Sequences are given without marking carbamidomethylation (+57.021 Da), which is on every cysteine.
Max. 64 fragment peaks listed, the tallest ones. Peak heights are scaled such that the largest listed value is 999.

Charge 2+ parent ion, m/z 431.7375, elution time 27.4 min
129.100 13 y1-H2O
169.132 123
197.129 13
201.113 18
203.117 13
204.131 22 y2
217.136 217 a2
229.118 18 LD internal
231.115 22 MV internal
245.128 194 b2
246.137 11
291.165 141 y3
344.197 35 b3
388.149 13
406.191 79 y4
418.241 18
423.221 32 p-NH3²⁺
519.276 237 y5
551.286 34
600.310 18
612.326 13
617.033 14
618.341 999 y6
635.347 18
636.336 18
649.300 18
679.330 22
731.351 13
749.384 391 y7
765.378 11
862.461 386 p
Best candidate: IMVLDSGK - 99%
Modifications: none | Mass error: -2.9 ppm | Explained intensity: 88% | Bond coverage: 6 of 7 | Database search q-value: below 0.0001 | Neutral mass: 861.460 Da

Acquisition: Protease: trypsin.